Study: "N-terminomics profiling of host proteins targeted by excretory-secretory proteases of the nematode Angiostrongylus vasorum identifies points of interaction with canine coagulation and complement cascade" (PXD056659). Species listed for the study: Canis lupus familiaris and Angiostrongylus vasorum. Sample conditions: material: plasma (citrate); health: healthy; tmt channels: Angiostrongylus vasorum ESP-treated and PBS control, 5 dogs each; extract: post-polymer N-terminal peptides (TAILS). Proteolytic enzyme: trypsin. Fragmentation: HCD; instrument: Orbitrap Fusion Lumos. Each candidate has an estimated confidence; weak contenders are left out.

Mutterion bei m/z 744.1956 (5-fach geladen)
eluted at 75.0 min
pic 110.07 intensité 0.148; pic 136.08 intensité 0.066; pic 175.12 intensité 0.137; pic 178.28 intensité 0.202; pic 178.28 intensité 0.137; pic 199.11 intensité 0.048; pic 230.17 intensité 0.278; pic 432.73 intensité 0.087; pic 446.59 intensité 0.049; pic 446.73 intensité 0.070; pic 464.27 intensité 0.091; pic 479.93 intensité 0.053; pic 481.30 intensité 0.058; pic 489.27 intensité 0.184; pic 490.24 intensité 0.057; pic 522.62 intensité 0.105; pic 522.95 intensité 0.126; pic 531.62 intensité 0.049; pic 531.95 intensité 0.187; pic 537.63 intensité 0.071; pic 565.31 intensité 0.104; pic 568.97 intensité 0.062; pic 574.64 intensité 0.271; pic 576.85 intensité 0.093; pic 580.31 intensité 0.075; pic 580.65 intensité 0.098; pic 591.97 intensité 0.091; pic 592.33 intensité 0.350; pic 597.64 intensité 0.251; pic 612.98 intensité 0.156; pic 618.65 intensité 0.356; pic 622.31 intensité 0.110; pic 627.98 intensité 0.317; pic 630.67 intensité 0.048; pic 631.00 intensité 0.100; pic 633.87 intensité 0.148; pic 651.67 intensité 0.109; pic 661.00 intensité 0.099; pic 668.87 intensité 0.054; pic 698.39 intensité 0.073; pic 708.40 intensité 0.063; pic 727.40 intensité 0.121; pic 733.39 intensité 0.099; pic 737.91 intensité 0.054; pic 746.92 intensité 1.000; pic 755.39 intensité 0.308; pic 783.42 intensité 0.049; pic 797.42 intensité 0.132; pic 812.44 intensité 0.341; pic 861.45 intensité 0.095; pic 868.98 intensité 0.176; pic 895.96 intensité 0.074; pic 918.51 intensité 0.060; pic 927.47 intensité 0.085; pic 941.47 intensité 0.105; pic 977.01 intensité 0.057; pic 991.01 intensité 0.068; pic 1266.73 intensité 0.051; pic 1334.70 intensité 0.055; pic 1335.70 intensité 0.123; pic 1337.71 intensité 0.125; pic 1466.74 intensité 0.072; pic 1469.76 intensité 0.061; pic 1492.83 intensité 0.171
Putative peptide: (+229.16)-SFQYHSK(+229.16)EQQC(+57.02)VIMPENSK(+229.16)SSIVFR [firm, 99%]
Modifications: a TMT 6/10/11-plex tag on the N-terminus, a TMT 6/10/11-plex tag on K7, carbamidomethylation on C11 and a TMT 6/10/11-plex tag on K19
Monoisotopic mass: 3715.9423 Da
Mass error: -0.2 ppm
Bond coverage: 18 of 24
Protein: Plasminogen (PLG, A0A8C0N481)
Residues: 63-87
Peak assignments:
pic 110.07 intensité 0.148 <imm H>; pic 136.08 intensité 0.066 <imm Y>; pic 175.12 intensité 0.137 <y(1)>; pic 178.28 intensité 0.202 <?>; pic 178.28 intensité 0.137 <?>; pic 199.11 intensité 0.048 <?>; pic 230.17 intensité 0.278 <whole tag>; pic 432.73 intensité 0.087 <?>; pic 446.59 intensité 0.049 <?>; pic 446.73 intensité 0.070 <b(5)++>; pic 464.27 intensité 0.091 <b(2)>; pic 479.93 intensité 0.053 <?>; pic 481.30 intensité 0.058 <?>; pic 489.27 intensité 0.184 <b(8)+++>; pic 490.24 intensité 0.057 <b(6)++>; pic 522.62 intensité 0.105 <?>; pic 522.95 intensité 0.126 <?>; pic 531.62 intensité 0.049 <?>; pic 531.95 intensité 0.187 <b(9)+++>; pic 537.63 intensité 0.071 <?>; pic 565.31 intensité 0.104 <?>; pic 568.97 intensité 0.062 <?>; pic 574.64 intensité 0.271 <b(10)+++>; pic 576.85 intensité 0.093 <y(8)++>; pic 580.31 intensité 0.075 <?>; pic 580.65 intensité 0.098 <?>; pic 591.97 intensité 0.091 <?>; pic 592.33 intensité 0.350 <b(3)>; pic 597.64 intensité 0.251 <?>; pic 612.98 intensité 0.156 <?>; pic 618.65 intensité 0.356 <?>; pic 622.31 intensité 0.110 <?>; pic 627.98 intensité 0.317 <b(11)+++>; pic 630.67 intensité 0.048 <?>; pic 631.00 intensité 0.100 <?>; pic 633.87 intensité 0.148 <y(9)++>; pic 651.67 intensité 0.109 <?>; pic 661.00 intensité 0.099 <b(12)+++>; pic 668.87 intensité 0.054 <b(7)++>; pic 698.39 intensité 0.073 <y(10)++>; pic 708.40 intensité 0.063 <y(6)>; pic 727.40 intensité 0.121 <a(4)>; pic 733.39 intensité 0.099 <b(8)++>; pic 737.91 intensité 0.054 <y(11)-H2O++>; pic 746.92 intensité 1.000 <y(11)++>; pic 755.39 intensité 0.308 <b(4)>; pic 783.42 intensité 0.049 <?>; pic 797.42 intensité 0.132 <b(9)++>; pic 812.44 intensité 0.341 <y(12)++>; pic 861.45 intensité 0.095 <b(10)++>; pic 868.98 intensité 0.176 <y(13)++>; pic 895.96 intensité 0.074 <?>; pic 918.51 intensité 0.060 <y(14)++>; pic 927.47 intensité 0.085 <?>; pic 941.47 intensité 0.105 <b(11)++>; pic 977.01 intensité 0.057 <?>; pic 991.01 intensité 0.068 <b(12)++>; pic 1266.73 intensité 0.051 <y(9)>; pic 1334.70 intensité 0.055 <?>; pic 1335.70 intensité 0.123 <?>; pic 1337.71 intensité 0.125 <?>; pic 1466.74 intensité 0.072 <?>; pic 1469.76 intensité 0.061 <?>; pic 1492.83 intensité 0.171 <y(11)>